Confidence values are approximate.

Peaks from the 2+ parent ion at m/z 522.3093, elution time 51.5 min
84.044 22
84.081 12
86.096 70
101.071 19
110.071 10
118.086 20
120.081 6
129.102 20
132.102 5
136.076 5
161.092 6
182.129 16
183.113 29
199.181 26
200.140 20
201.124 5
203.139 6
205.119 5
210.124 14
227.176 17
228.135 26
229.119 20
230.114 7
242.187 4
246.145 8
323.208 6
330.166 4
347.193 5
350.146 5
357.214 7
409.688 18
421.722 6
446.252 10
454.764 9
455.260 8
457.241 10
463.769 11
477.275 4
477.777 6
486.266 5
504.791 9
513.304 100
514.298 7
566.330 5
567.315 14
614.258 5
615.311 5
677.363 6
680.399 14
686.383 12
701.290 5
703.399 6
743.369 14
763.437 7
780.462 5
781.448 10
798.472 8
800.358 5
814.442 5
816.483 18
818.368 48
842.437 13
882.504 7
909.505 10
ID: QVIKDITQV [secure, 99%]
Formula: C46H82N12O15; Calculated monoisotopic mass: 1042.6023 Da; Mass error: +1.7 ppm; Explained intensity: 57%; Source protein: Centrosome-associated protein CEP250 (CEP250, Q9BV73); Position in protein: 343-351; Species: Homo sapiens; Measured neutral mass: 1042.604 Da; Residues the ladder does not order: Q1-V2, K4-I6
Identified fragments:
84.044	imm(Q-NH3)
84.081	imm(K-NH3)
86.096	imm(L/I)
101.071	a1
118.086	y1
200.140	a2
210.124	b2-H2O
228.135	b2
229.119	y2-NH3
230.114	internal-TQ
242.187	internal-IK
246.145	y2
323.208	b3-H2O
330.166	y3-NH3
347.193	y3
357.214	internal-IKD
454.764	b8-H2O^2
455.260	b8-NH3^2
463.769	b8^2
513.304	prec-H2O^2
566.330	b5-H2O
567.315	b5-NH3
680.399	b6-NH3
703.399	y6
780.462	b7-H2O
781.448	b7-NH3
798.472	b7
816.483	y7
909.505	b8-NH3

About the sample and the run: Species of origin: Homo sapiens. Sample conditions: run type: fraction series; strain: SK-N-MC expressing HLA-A*02:01; material: cells; health: Ewing sarcoma; treatment: interferon gamma; dose: 100 IU/mL; time: 24 h; extract: HLA class I peptides (bb7.2 immunoprecipitation); fraction: 6. Digestion protocol: none (no protease). The fragmentation method was HCD, and the measurements were made on Orbitrap Fusion.